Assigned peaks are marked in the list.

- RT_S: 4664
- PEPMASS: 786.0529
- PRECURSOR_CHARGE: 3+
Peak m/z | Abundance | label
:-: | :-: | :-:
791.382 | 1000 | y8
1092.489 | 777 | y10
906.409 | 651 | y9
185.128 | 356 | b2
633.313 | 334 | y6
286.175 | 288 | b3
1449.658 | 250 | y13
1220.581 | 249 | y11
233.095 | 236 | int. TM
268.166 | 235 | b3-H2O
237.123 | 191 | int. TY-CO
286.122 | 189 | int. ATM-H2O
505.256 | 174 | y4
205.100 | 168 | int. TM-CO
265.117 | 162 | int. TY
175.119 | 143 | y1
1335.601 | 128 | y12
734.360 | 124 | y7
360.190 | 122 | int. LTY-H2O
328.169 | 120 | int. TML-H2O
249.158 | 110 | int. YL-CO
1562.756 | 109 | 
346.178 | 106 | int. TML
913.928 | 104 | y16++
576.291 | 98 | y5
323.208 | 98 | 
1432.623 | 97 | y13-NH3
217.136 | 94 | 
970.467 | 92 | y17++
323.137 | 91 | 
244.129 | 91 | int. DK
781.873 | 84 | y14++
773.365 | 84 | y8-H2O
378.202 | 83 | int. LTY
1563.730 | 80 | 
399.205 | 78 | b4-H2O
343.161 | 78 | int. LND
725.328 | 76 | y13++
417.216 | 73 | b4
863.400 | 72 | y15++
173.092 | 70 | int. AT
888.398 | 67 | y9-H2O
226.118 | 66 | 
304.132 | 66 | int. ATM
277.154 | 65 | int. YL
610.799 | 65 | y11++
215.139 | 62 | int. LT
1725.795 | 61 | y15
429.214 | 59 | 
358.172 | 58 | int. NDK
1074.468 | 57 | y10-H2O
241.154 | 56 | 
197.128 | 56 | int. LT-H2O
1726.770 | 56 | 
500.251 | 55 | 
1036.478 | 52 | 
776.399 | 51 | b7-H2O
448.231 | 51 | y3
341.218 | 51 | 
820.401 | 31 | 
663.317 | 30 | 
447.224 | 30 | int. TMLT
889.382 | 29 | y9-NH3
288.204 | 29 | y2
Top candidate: IATMLTYLNDKWDGTGAGC(cam)LR
ID confidence: 0.99
Explained intensity: 90%
Bonds covered: 19 of 20
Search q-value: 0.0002
Neutral mass: 2355.137 Da
Residues whose order the peaks leave open: I1-A2

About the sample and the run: Species sampled: Hyphomicrobium sp. MC8b. The sample: strain: MC8b; material: cells; medium: mineral minimal medium; time: exponential phase; genome: PRJEB40967. The peptides result from digestion with trypsin. Mass spectrometer used: Q Exactive HF.